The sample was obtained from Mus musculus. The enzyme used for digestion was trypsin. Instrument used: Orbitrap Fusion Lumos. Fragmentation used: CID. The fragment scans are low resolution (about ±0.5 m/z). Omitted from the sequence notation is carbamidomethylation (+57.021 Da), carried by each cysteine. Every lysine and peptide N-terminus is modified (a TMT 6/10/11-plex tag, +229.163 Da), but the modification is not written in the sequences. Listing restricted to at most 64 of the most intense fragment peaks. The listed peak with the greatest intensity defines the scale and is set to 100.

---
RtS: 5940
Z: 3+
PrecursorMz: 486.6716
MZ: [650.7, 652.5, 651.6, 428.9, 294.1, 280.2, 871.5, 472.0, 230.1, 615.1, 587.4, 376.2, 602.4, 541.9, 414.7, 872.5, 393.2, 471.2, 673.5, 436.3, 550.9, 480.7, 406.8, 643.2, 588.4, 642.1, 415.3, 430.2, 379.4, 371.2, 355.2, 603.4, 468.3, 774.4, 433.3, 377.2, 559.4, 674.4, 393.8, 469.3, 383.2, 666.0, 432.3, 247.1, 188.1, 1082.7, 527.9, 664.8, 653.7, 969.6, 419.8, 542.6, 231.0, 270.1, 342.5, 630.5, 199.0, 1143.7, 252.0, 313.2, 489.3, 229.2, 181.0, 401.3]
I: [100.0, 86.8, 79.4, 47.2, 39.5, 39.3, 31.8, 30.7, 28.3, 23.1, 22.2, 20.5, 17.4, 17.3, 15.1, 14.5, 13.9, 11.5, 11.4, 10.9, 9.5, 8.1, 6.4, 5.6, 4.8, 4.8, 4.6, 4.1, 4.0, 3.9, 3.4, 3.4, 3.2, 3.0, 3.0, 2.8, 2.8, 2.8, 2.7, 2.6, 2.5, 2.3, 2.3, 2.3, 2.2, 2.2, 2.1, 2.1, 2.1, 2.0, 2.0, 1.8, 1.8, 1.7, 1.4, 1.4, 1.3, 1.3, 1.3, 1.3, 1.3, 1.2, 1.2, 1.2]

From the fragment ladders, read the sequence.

The precursor's neutral mass is 1456.993 Da, given m/z 486.6716 and charge 3+.

y series, read from the C-terminus, beginning at water plus a proton (19.018):
y1 376.2: +357.2 = K(+229.16)
y2 489.3: +113.1 = L/I
y3 602.4: +113.1 = L/I
y4 673.5: +71.1 = A
y5 774.4: +100.9 = T
y6 871.5: +97.1 = P
Beyond the last y ion, up to the whole peptide (MH+): 586.5 = K(+229.16) with the terminal +229.16

b series, N-terminal residue first, counted from a proton (1.007):
b1 587.4: +586.4 = K(+229.16) with the terminal +229.16
b ion 969.6: +382.2 = residues left unassigned
b ion 1082.7: +113.1 = L/I
The gap from the last b ion to the whole peptide (MH+, less water) is 357.3, which corresponds to K(+229.16)

The assignment is KPTALLK, and calculation gives its mass as 1456.995 Da. The masses do not tell L from I, so that choice is not read from the ladders.

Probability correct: 99%
Peak identities: 428.9: b4(2+); 294.1: b1(2+); 871.5: y6; 587.4: b1; 376.2: y1; 602.4: y3; 541.9: b6(2+); 872.5: y6 isotope; 393.2: b3(2+); 673.5: y4; 436.3: y6(2+); 480.7: prec-18(3+); 588.4: b1 isotope; 603.4: y3 isotope; 774.4: y5; 377.2: y1 isotope; 559.4: a1; 674.4: y4 isotope; 1082.7: b6; 969.6: b5; 489.3: y2